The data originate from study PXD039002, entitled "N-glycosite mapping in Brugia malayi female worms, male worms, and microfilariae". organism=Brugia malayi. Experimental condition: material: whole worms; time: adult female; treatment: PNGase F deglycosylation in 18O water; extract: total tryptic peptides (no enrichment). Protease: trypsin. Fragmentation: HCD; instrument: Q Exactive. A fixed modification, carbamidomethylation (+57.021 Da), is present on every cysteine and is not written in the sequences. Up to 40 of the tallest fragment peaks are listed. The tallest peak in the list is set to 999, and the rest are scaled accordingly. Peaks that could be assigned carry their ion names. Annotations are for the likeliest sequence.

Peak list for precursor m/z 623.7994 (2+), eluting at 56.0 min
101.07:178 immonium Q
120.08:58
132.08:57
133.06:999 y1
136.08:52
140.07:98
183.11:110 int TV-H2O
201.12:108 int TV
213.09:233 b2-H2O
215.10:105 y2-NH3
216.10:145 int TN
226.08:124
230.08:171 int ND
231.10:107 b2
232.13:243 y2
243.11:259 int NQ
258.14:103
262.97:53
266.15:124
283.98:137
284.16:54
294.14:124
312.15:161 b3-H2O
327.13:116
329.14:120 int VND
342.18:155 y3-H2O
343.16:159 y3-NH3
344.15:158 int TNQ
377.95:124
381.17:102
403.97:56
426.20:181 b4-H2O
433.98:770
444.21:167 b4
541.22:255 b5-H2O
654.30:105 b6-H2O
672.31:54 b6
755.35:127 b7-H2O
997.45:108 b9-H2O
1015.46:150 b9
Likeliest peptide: ETVNDLTNQVN
How sure: very high, 99%
Other possibilities: n/a
Modified residues: none; Calculated monoisotopic mass: 1245.5837 Da; Mass error: +0.4 ppm; Explained intensity: 68%; Cleavages seen: 5 of 10; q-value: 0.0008; Observed mass: 1245.584 Da; Peptide ends: one end was not made by the enzyme; Residues the ladder does not order: E1-T2, V3-N4, D5-L6, T7-Q9